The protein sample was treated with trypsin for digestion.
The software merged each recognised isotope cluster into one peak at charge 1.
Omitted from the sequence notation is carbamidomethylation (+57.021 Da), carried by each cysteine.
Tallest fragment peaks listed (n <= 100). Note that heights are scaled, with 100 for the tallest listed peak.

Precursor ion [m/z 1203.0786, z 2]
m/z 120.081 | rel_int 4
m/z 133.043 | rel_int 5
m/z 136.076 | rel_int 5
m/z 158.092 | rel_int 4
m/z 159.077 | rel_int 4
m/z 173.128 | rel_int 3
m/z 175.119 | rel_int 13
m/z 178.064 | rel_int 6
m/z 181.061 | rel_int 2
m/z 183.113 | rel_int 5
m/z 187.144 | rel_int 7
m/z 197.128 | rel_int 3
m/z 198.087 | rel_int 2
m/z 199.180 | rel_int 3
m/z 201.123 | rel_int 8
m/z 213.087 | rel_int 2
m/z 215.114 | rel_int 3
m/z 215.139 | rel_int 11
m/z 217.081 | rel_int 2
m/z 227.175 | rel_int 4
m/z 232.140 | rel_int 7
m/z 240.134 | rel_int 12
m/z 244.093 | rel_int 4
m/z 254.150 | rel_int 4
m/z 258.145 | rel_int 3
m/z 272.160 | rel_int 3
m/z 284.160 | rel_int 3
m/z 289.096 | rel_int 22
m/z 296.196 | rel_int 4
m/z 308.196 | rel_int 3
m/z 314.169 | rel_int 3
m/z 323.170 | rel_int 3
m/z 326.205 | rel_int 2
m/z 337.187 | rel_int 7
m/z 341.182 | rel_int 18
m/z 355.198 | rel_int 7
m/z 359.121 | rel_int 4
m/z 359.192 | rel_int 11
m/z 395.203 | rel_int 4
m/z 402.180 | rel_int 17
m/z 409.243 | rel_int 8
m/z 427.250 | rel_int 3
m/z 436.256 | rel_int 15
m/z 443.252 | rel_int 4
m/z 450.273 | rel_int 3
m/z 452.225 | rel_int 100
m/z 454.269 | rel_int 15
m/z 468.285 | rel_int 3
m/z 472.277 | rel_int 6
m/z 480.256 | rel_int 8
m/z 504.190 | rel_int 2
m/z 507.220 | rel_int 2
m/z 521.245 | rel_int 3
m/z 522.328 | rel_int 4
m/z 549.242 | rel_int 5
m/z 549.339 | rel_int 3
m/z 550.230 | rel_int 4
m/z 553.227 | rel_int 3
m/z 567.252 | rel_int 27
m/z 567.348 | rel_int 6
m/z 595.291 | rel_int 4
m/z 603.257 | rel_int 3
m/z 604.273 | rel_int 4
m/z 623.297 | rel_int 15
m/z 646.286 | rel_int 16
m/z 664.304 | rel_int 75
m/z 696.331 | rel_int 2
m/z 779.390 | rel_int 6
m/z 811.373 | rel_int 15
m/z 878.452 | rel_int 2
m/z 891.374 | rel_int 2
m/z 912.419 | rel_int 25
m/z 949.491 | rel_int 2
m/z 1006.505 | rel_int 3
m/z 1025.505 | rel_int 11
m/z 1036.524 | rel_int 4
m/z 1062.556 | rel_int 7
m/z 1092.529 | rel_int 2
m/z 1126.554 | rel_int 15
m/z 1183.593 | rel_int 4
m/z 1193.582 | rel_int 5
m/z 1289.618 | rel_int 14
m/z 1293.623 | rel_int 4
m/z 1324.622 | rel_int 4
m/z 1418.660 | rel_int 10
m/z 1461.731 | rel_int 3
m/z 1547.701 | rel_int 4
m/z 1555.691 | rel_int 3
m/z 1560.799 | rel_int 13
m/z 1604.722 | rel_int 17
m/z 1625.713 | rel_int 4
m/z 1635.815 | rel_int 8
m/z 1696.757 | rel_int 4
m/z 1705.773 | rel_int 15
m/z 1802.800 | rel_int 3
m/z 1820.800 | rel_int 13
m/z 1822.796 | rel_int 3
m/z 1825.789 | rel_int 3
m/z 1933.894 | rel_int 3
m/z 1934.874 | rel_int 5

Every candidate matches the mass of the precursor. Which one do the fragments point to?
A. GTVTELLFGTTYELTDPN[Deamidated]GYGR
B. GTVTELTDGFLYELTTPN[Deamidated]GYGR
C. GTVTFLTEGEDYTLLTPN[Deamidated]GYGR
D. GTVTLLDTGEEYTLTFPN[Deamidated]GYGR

(D)
Matched fragment ions of the b and y series: 9 for A, 9 for B, 10 for C and 21 for D.

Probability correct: 99%
Marked peaks: 120.081 (imm. F), 136.076 (imm. Y), 158.092 (y1-NH3), 159.077 (b2), 173.128 (internal TV-CO), 175.119 (y1), 183.113 (internal TV-H2O), 187.144 (internal TL-CO), 197.128 (internal TL-H2O), 199.180 (internal LL-CO), 201.123 (internal TV), 213.087 (internal PN[Deamidated]), 215.114 (y2-NH3), 215.139 (internal TL), 217.081 (internal DT), 227.175 (internal LL), 232.140 (y2), 240.134 (b3-H2O), 258.145 (b3), 341.182 (b4-H2O), 359.192 (b4), 395.203 (y3), 443.252 (internal TLLD), 452.225 (y4), 454.269 (b5-H2O), 472.277 (b5), 550.230 (y5-NH3), 567.252 (y5), 567.348 (b6-H2O), 664.304 (y6), 811.373 (y7), 912.419 (y8), 1025.505 (y9), 1126.554 (y10), 1289.618 (y11), 1418.660 (y12), 1547.701 (y13), 1604.722 (y14), 1705.773 (y15), 1802.800 (y16-H2O), 1820.800 (y16), 1933.894 (y17)